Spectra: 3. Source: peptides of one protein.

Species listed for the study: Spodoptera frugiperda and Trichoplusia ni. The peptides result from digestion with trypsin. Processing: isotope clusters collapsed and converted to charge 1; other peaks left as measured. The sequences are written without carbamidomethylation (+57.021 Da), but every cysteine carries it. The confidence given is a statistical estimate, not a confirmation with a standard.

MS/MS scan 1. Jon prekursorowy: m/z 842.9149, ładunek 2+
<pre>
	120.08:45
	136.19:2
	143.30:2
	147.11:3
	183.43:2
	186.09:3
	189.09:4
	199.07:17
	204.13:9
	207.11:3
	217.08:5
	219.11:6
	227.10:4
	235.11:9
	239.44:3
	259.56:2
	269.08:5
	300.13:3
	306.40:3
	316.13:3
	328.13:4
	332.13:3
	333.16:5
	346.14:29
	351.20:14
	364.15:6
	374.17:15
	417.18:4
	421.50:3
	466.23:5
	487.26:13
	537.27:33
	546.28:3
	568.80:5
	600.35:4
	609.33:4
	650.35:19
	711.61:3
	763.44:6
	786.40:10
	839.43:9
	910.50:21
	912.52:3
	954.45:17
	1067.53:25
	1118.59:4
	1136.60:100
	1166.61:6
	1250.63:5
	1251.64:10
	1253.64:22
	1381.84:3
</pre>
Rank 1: ESFANPEFLIADFGK (confidence 0.99)
Labelled peaks: Imm-F 120.08 | y1 147.11 | internal AN 186.09 | a2 189.09 | b2-H2O 199.07 | y2 204.13 | internal SF-CO 207.11 | b2 217.08 | internal FA 219.11 | internal PE 227.10 | internal SF 235.11 | internal FAN 333.16 | b3-H2O 346.14 | y3 351.20 | b3 364.15 | internal PEF 374.17 | b4-H2O 417.18 | y4 466.23 | internal PEFL 487.26 | y5 537.27 | y10 2+ 568.80 | y6 650.35 | y7 763.44 | y8 910.50 | y10-H2O 1118.59 | y10 1136.60

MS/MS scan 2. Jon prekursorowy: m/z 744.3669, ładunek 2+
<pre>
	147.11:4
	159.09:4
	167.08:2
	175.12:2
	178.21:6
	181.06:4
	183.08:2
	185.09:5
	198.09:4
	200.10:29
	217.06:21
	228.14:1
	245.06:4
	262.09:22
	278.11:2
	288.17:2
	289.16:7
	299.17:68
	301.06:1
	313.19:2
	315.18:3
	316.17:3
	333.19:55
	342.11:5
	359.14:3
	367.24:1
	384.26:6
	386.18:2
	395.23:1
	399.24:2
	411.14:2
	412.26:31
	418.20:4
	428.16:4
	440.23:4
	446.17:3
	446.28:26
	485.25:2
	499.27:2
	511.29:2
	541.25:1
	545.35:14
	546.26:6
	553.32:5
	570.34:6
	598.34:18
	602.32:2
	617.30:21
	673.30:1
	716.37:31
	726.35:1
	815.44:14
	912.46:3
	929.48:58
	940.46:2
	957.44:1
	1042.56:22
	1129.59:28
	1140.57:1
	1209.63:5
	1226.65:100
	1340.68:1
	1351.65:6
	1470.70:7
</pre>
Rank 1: M[Oxidation]NPSINVVAQENR (confidence 0.99)
Labelled peaks: internal PS-H2O 167.08 | y1 175.12 | internal PS 185.09 | b2-CH4SO 198.09 | internal AQ 200.10 | internal IN 228.14 | b2-NH3 245.06 | b2 262.09 | y2 289.16 | internal VAQ 299.17 | internal NVV 313.19 | b3-NH3 342.11 | b3 359.14 | y3 418.20 | b4-H2O 428.16 | b4 446.17 | internal PSINV 511.29 | b5-H2O 541.25 | y4 546.26 | y5 617.30 | b6 673.30 | y6 716.37 | y7 815.44 | y8-NH3 912.46 | y8 929.48 | y9 1042.56 | y10 1129.59 | y11-NH3 1209.63 | y11 1226.65 | y12 1340.68

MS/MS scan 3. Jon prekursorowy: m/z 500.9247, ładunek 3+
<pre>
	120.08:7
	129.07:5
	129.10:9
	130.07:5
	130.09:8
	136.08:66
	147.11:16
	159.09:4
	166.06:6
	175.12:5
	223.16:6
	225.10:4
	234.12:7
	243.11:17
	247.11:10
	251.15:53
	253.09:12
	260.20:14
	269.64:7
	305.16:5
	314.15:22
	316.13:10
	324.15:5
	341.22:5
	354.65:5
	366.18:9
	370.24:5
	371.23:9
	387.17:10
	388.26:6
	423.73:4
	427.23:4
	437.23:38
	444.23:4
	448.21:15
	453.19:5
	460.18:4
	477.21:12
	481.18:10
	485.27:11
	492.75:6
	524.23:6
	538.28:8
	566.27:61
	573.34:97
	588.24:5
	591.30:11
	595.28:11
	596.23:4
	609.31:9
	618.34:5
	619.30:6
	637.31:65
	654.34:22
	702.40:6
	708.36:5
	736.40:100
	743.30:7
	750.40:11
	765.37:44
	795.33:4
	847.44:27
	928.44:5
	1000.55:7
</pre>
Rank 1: LHWEAQYANQIK (confidence 0.99)
Labelled peaks: y1-H2O 129.10 | y1-NH3 130.09 | Imm-Y 136.08 | y1 147.11 | Imm-W 159.09 | a2 223.16 | internal NQ 243.11 | b2 251.15 | y2 260.20 | internal ANQ 314.15 | internal WE 316.13 | internal HW 324.15 | y3-H2O 370.24 | y3-NH3 371.23 | internal WEA 387.17 | y3 388.26 | internal ANQI 427.23 | b3 437.23 | internal HWE 453.19 | internal QYAN 477.21 | y4-NH3 485.27 | internal HWEA 524.23 | a4 538.28 | b4 566.27 | y5 573.34 | a5 609.31 | b5-H2O 619.30 | b5 637.31 | y6 736.40 | b6 765.37 | y7-NH3 847.44 | b7 928.44

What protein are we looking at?
E1 ubiquitin-activating enzyme (LOC113501820, A0A7E5WEQ8, Trichoplusia ni).

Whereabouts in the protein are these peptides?
ESFANPEFLIADFGK (301-315), MNPSINVVAQENR (528-540), LHWEAQYANQIK (700-711).

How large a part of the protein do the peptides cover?
Sequence coverage is 4% (40 of 1049 residues).